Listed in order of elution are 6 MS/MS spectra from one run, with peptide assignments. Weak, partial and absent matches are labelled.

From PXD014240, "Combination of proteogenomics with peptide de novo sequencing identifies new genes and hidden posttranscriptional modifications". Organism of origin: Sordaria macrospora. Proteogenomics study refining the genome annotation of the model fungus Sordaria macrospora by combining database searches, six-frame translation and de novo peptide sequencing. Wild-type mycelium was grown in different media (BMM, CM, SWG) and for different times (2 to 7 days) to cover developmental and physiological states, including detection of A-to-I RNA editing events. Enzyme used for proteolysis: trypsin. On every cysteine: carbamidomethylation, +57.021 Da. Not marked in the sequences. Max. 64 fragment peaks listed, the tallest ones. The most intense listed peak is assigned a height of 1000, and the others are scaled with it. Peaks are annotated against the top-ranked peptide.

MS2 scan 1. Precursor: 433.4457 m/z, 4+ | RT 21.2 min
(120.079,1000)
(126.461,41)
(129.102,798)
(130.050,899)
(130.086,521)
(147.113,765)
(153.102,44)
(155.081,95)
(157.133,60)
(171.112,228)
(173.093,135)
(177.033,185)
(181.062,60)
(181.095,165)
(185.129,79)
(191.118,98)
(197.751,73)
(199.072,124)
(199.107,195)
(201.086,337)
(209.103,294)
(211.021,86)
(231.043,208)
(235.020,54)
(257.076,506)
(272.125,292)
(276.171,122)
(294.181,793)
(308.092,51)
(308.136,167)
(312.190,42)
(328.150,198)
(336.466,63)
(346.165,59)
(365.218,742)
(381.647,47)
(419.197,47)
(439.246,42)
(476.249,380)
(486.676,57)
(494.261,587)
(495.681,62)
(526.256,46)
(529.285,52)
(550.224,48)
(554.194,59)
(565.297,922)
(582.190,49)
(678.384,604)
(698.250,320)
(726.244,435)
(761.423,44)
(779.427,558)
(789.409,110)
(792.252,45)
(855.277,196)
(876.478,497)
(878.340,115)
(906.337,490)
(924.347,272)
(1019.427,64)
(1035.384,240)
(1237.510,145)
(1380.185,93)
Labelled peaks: none made
Candidates: unassigned

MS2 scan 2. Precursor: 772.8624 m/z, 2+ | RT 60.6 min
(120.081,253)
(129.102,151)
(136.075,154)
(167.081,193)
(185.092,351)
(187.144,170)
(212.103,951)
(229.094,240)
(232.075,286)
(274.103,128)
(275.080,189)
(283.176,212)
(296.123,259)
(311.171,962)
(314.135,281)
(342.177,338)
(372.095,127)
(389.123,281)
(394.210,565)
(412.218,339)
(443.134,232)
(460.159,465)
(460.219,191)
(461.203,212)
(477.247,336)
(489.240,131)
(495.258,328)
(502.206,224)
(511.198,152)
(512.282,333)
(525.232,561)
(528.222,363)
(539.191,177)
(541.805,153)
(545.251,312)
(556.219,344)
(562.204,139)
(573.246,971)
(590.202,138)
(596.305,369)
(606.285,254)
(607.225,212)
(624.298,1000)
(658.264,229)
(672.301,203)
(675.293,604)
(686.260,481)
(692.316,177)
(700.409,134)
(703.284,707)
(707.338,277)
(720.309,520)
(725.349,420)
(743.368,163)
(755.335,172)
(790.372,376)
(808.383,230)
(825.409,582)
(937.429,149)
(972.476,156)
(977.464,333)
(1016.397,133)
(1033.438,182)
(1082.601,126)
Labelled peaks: none made
Candidates: no confident match

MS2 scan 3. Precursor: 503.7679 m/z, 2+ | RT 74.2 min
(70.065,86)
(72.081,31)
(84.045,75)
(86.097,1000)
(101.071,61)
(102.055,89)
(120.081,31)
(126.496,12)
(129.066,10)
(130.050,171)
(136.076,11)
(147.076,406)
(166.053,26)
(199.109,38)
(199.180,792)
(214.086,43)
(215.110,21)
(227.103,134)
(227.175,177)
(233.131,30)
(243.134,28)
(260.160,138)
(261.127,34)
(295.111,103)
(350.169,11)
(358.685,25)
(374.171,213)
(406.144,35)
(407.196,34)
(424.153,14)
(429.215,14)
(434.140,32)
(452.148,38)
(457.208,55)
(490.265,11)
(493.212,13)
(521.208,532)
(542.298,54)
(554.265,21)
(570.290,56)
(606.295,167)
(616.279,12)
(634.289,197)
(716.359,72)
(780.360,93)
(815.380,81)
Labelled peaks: none made
Candidates: no confident match

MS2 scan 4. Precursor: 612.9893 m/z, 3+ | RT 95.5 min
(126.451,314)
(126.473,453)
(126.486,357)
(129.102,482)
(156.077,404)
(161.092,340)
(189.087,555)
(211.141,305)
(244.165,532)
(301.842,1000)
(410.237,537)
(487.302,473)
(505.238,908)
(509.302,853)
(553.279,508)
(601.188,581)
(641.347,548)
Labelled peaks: none made
Candidates: no reliable match

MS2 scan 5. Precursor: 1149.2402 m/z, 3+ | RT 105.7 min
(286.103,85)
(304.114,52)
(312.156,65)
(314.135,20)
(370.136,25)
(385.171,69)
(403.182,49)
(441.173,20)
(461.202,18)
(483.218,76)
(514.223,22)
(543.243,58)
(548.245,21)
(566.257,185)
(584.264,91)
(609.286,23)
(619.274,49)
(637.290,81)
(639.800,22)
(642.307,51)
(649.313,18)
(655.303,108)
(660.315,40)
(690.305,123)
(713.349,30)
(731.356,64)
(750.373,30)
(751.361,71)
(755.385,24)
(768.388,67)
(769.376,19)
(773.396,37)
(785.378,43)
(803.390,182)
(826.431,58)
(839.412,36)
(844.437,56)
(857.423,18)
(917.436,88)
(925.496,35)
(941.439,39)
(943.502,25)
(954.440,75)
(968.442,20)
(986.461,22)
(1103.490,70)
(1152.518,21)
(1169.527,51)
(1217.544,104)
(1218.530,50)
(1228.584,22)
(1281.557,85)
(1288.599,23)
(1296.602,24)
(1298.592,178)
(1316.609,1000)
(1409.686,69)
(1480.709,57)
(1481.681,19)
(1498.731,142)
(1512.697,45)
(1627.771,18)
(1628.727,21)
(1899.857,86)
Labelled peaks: none made
Candidates: no confident match

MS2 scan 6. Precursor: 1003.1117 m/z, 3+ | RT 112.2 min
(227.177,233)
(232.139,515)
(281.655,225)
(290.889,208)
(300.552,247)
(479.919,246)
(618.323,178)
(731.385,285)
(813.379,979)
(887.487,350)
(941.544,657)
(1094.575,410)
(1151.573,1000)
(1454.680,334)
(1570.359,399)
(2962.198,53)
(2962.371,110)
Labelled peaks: none made
Candidates: unidentified